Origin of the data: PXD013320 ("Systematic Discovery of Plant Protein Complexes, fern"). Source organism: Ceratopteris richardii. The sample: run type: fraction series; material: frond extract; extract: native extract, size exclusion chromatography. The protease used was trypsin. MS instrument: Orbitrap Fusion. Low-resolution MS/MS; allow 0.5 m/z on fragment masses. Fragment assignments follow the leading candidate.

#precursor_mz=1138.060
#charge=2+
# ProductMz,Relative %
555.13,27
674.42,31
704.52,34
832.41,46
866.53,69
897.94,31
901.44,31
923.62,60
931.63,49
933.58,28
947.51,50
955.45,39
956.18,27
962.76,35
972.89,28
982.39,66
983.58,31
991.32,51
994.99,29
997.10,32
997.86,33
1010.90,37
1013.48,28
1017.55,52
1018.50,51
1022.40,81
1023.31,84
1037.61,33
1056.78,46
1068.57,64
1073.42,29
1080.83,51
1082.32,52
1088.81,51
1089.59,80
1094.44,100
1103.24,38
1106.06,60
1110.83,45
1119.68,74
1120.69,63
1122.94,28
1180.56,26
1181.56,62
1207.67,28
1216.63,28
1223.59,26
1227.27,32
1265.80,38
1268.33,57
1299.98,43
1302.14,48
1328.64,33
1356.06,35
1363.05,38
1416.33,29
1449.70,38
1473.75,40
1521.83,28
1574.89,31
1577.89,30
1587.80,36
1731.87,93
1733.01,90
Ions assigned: 1094.44: y10, 1731.87: y17, 1733.01: y17 13C, 866.53: y17 2+, 1068.57: b11, 1181.56: b12, 947.51: y9, 832.41: y8, 955.45: b10, 1449.70: y13, 704.52: y7, 1328.64: b13, 1577.89: y15, 1207.67: y11
Top hit: ALTEEPGGAELIFDQGDNITGK
How sure: high
Mods: none
Formula: C98H155N25O37
Calculated monoisotopic mass: 2274.1016 Da
Share of listed intensity explained: 27%
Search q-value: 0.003
Protein's organism: Ceratopteris richardii
Measured neutral mass: 2274.105 Da
Cleavage: one end was not made by the enzyme
Order not fixed by the main ion series: A1-E5, P6-G7, G8-A9, G16-K22